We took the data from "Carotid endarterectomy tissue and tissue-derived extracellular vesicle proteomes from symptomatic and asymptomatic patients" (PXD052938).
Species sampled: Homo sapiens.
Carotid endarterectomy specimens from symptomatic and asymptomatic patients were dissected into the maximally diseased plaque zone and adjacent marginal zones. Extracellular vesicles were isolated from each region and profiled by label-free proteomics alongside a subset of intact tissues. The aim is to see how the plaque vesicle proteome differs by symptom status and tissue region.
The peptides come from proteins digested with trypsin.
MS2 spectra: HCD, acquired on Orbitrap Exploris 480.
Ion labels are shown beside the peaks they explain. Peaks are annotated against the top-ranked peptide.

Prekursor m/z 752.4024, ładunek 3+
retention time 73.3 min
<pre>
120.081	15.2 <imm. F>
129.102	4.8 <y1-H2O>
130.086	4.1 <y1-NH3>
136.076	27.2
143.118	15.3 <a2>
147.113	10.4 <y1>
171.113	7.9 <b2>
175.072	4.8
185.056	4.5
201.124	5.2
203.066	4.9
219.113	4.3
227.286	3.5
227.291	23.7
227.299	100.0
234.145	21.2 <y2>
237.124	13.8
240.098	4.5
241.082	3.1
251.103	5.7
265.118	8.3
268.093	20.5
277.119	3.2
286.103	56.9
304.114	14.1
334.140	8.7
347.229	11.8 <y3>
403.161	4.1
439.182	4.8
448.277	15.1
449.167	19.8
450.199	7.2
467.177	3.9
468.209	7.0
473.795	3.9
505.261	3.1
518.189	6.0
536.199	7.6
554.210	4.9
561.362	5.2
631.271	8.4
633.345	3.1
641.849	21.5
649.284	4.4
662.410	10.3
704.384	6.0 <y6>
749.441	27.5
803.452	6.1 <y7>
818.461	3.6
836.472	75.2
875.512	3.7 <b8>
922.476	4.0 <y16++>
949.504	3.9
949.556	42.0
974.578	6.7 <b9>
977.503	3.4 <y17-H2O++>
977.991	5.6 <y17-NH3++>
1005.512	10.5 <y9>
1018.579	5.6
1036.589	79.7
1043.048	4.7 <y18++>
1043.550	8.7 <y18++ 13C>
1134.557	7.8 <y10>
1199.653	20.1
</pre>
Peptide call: GLLQNVHLVFEN[+0.9840]SVEDILSK
Probability correct: 95%
Mods: deamidation on N12
Theoretical neutral mass: 2254.1845 Da
Mass error: +0.4 ppm
Share of listed intensity explained: 18%
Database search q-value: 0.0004
Taxon: Homo sapiens
Observed mass: 2254.185 Da
Residues the ladder does not order: G1-L2, L3-Q4, N5-L8, N12-S13, E15-I17